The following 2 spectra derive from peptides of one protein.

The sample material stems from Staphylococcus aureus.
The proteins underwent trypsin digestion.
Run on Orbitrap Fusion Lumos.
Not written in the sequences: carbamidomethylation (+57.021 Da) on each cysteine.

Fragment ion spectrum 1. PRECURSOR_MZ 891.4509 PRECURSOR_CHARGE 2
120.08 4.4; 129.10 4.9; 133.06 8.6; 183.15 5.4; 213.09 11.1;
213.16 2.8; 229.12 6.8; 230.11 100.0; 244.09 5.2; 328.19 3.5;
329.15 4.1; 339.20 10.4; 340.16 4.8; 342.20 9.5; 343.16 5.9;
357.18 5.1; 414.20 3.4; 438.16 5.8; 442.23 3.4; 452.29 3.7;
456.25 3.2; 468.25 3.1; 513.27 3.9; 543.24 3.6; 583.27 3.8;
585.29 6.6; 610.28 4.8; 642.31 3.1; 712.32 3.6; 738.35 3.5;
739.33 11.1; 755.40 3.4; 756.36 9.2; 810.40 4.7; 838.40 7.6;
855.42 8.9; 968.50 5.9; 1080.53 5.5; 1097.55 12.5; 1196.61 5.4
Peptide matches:
#1 GGVDLANEVLEVIDQPN: very high
Ions assigned:
y1: 133.06
y2-NH3: 213.09
int(VL): 213.16
int(DL): 229.12
y2: 230.11
int(NE): 244.09
int(VDL): 328.19
b4: 329.15
y3-H2O: 340.16
int(EVL): 342.20
int(NEV): 343.16
int(IDQ): 357.18
int(DLAN): 414.20
b5: 442.23
int(NEVL): 456.25
b6: 513.27
b7-NH3: 610.28
b8-NH3: 739.33
b8: 756.36
b9-NH3: 838.40
b9: 855.42
b10: 968.50
b11-NH3: 1080.53
b11: 1097.55
b12: 1196.61

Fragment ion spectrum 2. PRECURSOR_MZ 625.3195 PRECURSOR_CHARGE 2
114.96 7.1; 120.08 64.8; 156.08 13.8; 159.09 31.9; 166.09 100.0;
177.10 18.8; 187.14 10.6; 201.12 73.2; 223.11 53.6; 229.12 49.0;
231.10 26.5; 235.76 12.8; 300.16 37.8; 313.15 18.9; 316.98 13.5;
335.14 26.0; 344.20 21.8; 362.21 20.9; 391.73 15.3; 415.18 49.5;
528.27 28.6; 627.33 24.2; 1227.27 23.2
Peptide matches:
#1 DLADIVVTEAGF: very high
Ions assigned:
imm(F): 120.08
y1: 166.09
a2: 201.12
y2: 223.11
b2: 229.12
int(TE): 231.10
b3: 300.16
b4: 415.18
b5: 528.27
b6: 627.33

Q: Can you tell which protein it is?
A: Formate--tetrahydrofolate ligase (fhs, Q99TD2).

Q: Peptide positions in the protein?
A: DLADIVVTEAGF (290-301), GGVDLANEVLEVIDQPN (415-431).

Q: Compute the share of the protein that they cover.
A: Sequence coverage is 5% (29 of 555 residues).